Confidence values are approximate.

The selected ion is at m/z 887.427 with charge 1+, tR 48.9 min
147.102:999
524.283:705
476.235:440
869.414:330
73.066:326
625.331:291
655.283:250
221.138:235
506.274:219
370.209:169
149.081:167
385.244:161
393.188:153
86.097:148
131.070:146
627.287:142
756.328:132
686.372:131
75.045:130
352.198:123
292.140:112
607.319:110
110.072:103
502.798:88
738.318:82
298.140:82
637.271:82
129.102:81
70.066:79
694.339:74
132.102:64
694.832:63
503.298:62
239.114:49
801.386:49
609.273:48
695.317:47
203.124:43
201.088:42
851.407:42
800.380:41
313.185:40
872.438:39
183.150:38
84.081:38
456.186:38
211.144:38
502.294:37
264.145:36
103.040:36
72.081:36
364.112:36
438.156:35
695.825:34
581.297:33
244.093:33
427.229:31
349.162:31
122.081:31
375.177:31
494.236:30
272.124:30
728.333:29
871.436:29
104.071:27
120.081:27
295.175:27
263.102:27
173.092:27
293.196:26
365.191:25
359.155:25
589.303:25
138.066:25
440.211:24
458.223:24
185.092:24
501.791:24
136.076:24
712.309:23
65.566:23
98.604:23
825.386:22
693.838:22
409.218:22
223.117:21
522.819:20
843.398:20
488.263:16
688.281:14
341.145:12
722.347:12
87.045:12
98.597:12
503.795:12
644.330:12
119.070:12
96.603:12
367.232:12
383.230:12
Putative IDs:
  FDTPGHTL, confident
Formula: C40H58N10O13
Bond coverage: 6 of 7
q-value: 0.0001
Measured neutral mass: 886.420 Da
Order not shown by the fragments: F1-D2
Assignments:
mz,ion
132.102,y1
370.209,y3
427.229,y4
524.283,y5
625.331,y6
263.102,b2
655.283,b6
756.328,b7
352.198,y3-H2O
409.218,y4-H2O
506.274,y5-H2O
607.319,y6-H2O
722.347,y7-H2O
637.271,b6-H2O
738.318,b7-H2O
627.287,a6
728.333,a7
869.414,parent-H2O
292.140,internal PGH
393.188,internal TPGH
70.066,immonium P
86.097,immonium L/I
110.072,immonium H
120.081,immonium F

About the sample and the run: The biological material was derived from Homo sapiens. Recorded for this sample: strain: HMy2.C1R transfected with HLA-B*40:02; material: B lymphoblastoid cells; extract: HLA class I-bound peptides (W6/32 immunoaffinity, acid elution). Data were acquired on peptides that had not been treated with a protease. Instrument and fragmentation method: Q Exactive, HCD.